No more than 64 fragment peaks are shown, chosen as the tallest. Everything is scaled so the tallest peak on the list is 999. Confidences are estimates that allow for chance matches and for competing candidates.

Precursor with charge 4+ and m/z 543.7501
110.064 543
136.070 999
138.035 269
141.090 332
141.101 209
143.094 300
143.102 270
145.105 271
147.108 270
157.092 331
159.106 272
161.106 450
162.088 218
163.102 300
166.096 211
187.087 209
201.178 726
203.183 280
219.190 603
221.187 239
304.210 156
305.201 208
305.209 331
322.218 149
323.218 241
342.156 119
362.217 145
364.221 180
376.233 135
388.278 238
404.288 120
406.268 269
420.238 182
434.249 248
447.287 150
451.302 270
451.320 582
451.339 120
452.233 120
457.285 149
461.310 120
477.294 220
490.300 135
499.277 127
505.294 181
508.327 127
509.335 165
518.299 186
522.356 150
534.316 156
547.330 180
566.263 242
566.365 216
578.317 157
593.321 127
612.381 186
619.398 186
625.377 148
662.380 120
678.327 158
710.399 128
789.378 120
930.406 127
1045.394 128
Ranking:
1. [iTRAQ8plex]-TAYSSDEPSSGGYGGGYGR (90%)
Theoretical neutral mass: 2170.9710 Da; Precursor error: +0.1 ppm; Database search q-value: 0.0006; From protein: Abscisic stress-ripening protein (Ahy_A09g041660, A0A445BDG1); Residues: 93-111; Precursor neutral mass: 2170.971 Da; Residues the ladder does not order: Y3-S9, S10-Y13, G16-R19
Fragment assignments: [(452.233, "y4"), (566.263, "y6"), (930.406, "y10"), (406.268, "b1"), (477.294, "b2")]

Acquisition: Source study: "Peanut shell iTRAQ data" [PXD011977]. The sample under study is from Arachis hypogaea. Sample conditions: run type: fraction series; material: shell; extract: high-pH reversed-phase peptide fraction; itraq channels: mixed treatment conditions. The protease used was trypsin. The instrument was TripleTOF 5600.